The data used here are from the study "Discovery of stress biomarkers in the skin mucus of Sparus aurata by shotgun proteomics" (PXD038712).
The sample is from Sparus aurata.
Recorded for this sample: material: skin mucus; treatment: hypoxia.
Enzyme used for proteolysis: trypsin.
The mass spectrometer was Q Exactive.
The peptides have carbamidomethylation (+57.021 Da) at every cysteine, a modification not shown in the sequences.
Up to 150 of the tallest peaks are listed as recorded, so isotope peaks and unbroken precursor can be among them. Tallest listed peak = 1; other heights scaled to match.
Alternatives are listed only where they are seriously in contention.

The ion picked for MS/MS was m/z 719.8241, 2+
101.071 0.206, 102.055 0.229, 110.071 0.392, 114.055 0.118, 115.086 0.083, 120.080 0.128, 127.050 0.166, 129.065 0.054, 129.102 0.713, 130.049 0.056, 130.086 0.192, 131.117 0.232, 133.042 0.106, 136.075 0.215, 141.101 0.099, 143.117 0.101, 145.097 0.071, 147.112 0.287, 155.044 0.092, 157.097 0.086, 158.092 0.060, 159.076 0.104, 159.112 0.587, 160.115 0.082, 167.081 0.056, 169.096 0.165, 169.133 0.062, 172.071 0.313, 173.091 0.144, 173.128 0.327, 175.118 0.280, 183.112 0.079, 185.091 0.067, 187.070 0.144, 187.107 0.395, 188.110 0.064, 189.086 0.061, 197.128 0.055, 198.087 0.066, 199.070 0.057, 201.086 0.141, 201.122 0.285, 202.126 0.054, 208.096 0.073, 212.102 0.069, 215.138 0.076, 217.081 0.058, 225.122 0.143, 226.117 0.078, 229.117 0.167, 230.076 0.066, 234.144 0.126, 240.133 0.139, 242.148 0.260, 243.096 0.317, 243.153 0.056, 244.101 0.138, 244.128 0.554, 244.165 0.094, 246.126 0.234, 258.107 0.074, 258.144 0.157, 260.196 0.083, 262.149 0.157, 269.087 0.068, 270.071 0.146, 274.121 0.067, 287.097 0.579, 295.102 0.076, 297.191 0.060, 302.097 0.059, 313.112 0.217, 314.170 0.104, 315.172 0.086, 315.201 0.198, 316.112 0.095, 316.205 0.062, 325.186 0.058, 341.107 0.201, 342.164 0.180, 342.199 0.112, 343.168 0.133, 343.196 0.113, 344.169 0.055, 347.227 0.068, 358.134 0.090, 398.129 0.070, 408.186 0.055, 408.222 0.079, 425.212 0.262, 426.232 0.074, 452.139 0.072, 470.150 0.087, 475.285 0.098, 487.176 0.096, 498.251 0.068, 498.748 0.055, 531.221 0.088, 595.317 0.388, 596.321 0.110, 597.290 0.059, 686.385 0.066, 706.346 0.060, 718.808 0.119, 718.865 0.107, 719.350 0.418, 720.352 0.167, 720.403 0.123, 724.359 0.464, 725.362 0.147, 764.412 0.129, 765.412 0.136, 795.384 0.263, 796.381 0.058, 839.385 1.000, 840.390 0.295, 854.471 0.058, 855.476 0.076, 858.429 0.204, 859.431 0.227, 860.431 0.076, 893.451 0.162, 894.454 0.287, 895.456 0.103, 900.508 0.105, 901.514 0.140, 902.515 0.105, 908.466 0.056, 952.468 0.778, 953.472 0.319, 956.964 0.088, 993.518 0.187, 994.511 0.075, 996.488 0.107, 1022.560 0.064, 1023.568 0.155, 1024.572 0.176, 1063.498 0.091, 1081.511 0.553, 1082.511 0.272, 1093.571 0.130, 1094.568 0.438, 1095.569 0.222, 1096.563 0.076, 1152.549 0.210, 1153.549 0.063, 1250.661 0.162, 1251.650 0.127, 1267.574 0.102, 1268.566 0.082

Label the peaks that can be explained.
immonium E	102.055
immonium Y	136.075
b2-NH3	155.044
y1-NH3	158.092
b2	172.071
y1	175.118
y2	262.149
b3-H2O	269.087
b3-NH3	270.071
b3	287.097
int DEG	302.097
int AEI	314.170
int DAE	316.112
b4-NH3	341.107
b4	358.134
y3-NH3	408.186
y3	425.212
b5-NH3	470.150
b5	487.176
y5	595.317
y5 isotope	596.321
y6-H2O	706.346
y6	724.359
y6 isotope	725.362
y7	839.385
y7 isotope	840.390
y8	952.468
y8 isotope	953.472
y9-H2O	1063.498
y9	1081.511
y9 isotope	1082.511
y10	1152.549
y10 isotope	1153.549
y11	1267.574

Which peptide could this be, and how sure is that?
GNDAEIDEGLYSR (0.99)

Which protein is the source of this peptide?
E1 ubiquitin-activating enzyme (uba1, A0A671UQN0), residues 78 to 90.